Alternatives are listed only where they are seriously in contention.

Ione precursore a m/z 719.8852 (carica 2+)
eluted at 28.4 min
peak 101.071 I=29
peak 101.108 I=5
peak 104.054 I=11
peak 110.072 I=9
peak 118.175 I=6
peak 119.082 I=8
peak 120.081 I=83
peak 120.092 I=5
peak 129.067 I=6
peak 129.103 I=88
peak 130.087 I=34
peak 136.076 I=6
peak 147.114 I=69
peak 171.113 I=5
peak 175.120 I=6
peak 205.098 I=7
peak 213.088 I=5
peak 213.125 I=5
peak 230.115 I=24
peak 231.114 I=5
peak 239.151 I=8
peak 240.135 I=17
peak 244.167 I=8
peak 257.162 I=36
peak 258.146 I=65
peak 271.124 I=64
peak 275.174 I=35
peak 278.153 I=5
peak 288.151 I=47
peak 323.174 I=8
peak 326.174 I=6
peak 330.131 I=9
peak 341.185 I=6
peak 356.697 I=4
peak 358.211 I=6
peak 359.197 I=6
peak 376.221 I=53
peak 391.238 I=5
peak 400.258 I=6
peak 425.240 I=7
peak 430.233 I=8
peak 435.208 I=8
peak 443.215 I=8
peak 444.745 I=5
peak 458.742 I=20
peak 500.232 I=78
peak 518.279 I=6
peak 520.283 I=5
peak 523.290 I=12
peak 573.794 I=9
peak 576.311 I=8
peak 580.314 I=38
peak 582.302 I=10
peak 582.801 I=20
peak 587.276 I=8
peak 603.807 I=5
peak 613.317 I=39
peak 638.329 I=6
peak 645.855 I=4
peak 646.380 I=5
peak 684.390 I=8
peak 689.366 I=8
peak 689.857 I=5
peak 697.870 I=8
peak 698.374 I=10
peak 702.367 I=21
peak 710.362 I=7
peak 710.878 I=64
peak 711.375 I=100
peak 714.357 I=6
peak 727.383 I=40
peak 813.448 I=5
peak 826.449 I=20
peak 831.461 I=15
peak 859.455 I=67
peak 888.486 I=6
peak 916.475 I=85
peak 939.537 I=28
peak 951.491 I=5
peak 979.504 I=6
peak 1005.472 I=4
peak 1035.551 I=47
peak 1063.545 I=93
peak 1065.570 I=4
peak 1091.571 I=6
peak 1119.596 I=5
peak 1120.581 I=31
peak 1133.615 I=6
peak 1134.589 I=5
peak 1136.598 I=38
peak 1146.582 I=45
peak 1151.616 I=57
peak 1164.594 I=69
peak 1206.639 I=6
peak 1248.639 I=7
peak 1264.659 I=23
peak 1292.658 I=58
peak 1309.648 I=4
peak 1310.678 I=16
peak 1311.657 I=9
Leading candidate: MRPDIVFGFTQK
Posterior probability: 99%
Formula: C66H103N17O17S
Mass error: +8.3 ppm
Share of listed intensity explained: 83%
From protein: Ribonucleoside-diphosphate reductase (C3Y92_19175, A0A4P6HQG1)
Residues: 950-961
Stretches of unproven order: M1-R2, P3-D4
Fragment assignments: 711.375 -> precursor-NH3++, 1063.545 -> b9, 129.103 -> y1-H2O, 916.475 -> b8, 120.081 -> Imm-F, 500.232 -> b4, 147.114 -> y1, 1164.594 -> b10, 859.455 -> b7, 258.146 -> y2-NH3, 271.124 -> b2-NH3, 710.878 -> precursor-H2O++, 1292.658 -> b11, 1151.616 -> y10, 376.221 -> y3, 288.151 -> b2, 1035.551 -> a9, 1146.582 -> b10-H2O, 727.383 -> y6, 613.317 -> b5, 580.314 -> y5, 1136.598 -> a10, 257.162 -> y2-H2O, 275.174 -> y2, 130.087 -> y1-NH3, 101.071 -> Imm-Q, 939.537 -> y8, 230.115 -> int TQ, 1264.659 -> a11, 458.742 -> b8++, 826.449 -> y7, 582.801 -> b10++, 831.461 -> a7, 523.290 -> y4, 104.054 -> Imm-M, 573.794 -> b10-H2O++, 430.233 -> b7++, 576.311 -> y10++, 205.098 -> int FG, 425.240 -> int PDIV, 710.362 -> y6-NH3, 326.174 -> int PDI, 359.197 -> y3-NH3, 1133.615 -> y10-H2O, 888.486 -> a8, 358.211 -> y3-H2O, 213.088 -> int PD, 101.108 -> Imm-K, 1134.589 -> y10-NH3, 645.855 -> y11-NH3++, 356.697 -> b6++

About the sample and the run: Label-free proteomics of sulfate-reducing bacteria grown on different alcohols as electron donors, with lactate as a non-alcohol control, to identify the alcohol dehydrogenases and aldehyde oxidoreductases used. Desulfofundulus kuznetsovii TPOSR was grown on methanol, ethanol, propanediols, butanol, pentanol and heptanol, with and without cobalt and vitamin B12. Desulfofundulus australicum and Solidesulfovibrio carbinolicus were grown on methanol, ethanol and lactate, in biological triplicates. The sample: material: cells; genotype: wild type; treatment: electron donor: ethanol; dose: 20 mM; medium: sulfate basal medium with cobalt and vitamin B12; time: mid-exponential phase. Peptides were produced with trypsin as the protease. The peptide ions were fragmented by HCD; the mass spectrometer was Orbitrap Exploris 480.